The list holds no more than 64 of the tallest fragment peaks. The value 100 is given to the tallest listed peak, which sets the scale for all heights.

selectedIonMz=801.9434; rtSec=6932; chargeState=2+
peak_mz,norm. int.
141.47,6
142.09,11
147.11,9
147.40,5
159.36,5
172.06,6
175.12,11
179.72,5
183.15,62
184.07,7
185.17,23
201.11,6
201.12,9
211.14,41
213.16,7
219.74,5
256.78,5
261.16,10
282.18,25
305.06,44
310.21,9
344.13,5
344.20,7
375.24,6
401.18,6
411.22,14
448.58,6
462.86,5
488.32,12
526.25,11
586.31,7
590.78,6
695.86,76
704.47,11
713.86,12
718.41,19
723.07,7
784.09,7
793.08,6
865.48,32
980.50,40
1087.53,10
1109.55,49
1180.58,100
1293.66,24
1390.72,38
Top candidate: VLPLAEDFTEILSR
Assignment confidence: 99%
Molecular formula: C73H119N17O23 | Monoisotopic mass: 1601.8665 Da | Mass error: +3.6 ppm | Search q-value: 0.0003 | Protein: Vitamin D-binding protein (Gc, P21614) | Residues: 251-264 | Specificity: one end was not made by the enzyme | Order not shown by the fragments: V1-L2, T9-E10, L12-S13
Fragment matches: 175.12 is y1; 375.24 is y3; 488.32 is y4; 718.41 is y6; 865.48 is y7; 980.50 is y8; 1109.55 is y9; 1180.58 is y10; 1293.66 is y11; 1390.72 is y12; 695.86 is y12++; 213.16 is b2; 310.21 is b3; 185.17 is a2; 183.15 is int(LP-CO); 201.12 is int(LS); 211.14 is int(LP); 282.18 is int(PLA); 411.22 is int(PLAE); 526.25 is int(PLAED)

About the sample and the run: Sample: Mus musculus. Digestion enzyme: trypsin. Spectra were acquired by HCD fragmentation; the instrument was Q Exactive HF.